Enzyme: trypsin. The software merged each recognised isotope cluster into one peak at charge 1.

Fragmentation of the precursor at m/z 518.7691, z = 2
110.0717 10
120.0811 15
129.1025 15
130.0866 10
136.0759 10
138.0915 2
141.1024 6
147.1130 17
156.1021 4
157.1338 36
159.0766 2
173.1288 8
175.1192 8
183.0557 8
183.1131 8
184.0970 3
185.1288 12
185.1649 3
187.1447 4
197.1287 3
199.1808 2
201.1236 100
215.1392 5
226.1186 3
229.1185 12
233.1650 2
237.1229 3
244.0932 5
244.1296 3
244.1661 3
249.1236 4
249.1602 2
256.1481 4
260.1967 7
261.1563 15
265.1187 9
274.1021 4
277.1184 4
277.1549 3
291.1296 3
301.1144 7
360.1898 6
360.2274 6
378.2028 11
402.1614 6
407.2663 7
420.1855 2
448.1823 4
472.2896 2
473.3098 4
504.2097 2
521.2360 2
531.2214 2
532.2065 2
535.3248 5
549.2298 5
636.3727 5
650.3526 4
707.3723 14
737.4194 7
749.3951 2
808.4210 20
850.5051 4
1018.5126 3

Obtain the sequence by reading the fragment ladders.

Precursor m/z = 518.7691, charge = 2+, neutral mass = 1035.524 Da.

Stepping through the y ions from the C-terminus, beginning from water plus a proton (19.018):
y1 147.1130: +128.0952 = K
y2 260.1967: +113.0837 = L/I
y3 407.2663: +147.0696 = F
y4 535.3248: +128.0585 = Q
y5 650.3526: +115.0278 = D
y6 707.3723: +57.0197 = G
y7 808.4210: +101.0487 = T
How far from the last y ion to MH+? 228.11 = possibly D + L/I, or E + V, or M + P (order not shown)

Result: <228.11>TGDQFLK, incomplete where a mass is shown. Mass does not tell L from I, so L stands for either.

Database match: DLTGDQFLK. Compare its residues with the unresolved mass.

DL accounts for the 228.11 gap (calc. 228.111).
The whole peptide comes to 1035.524 Da, against 1035.524 measured.

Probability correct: 0.99
Ions assigned: 120.0811 (immonium F) | 129.1025 (y1-H2O) | 130.0866 (y1-NH3) | 147.1130 (y1) | 159.0766 (internal TG) | 187.1447 (internal LT-CO) | 197.1287 (internal LT-H2O) | 201.1236 (a2) | 215.1392 (internal LT) | 229.1185 (b2) | 244.0932 (internal DQ) | 260.1967 (y2) | 274.1021 (internal TGD) | 301.1144 (internal GDQ) | 402.1614 (internal TGDQ) | 407.2663 (y3) | 448.1823 (internal GDQF) | 535.3248 (y4) | 650.3526 (y5) | 707.3723 (y6) | 808.4210 (y7)